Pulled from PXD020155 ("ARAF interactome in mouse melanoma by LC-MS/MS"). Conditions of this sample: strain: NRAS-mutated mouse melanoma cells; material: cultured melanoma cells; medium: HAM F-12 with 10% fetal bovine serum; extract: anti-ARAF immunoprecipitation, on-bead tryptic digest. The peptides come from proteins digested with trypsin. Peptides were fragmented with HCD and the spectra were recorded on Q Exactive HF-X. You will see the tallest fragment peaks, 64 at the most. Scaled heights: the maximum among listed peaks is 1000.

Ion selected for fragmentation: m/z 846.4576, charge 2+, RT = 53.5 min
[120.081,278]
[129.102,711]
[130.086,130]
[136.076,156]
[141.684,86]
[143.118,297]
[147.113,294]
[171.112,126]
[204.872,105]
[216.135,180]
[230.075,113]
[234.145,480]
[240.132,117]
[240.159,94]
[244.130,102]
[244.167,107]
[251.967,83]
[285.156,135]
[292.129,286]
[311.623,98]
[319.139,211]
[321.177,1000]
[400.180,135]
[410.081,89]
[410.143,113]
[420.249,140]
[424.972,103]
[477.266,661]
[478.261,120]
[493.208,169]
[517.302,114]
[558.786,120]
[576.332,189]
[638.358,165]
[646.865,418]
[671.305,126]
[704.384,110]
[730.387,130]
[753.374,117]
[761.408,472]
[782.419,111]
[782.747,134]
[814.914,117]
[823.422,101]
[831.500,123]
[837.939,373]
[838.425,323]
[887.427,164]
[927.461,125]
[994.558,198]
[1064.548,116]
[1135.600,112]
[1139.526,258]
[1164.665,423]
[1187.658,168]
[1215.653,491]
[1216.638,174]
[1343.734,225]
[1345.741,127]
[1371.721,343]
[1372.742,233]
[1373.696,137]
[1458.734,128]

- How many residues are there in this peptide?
  It contains 16 residues.

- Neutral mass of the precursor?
  1690.901 Da = 2 × (m/z − 1.00728).

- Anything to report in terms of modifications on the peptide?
  No, nothing to report.

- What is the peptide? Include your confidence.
  GINDQGLYRVVGVSSK
Confidence: near certain, 99%
Runners-up: none found

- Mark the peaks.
  129.102 [y1-H2O] | 130.086 [y1-NH3] | 136.076 [immonium Y] | 143.118 [a2] | 147.113 [y1] | 171.112 [b2] | 216.135 [y2-H2O] | 230.075 [int(ND)] | 234.145 [y2] | 244.130 [int(GVS)] | 285.156 [b3] | 321.177 [y3] | 400.180 [b4] | 420.249 [y4] | 477.266 [y5] | 558.786 [b10^2+] | 576.332 [y6] | 638.358 [y12-NH3^2+] | 646.865 [y12^2+] | 704.384 [y13^2+] | 761.408 [y14^2+] | 831.500 [y8] | 837.939 [precursor-NH3^2+] | 994.558 [y9] | 1164.665 [y11] | 1215.653 [b11] | 1343.734 [a13] | 1371.721 [b13]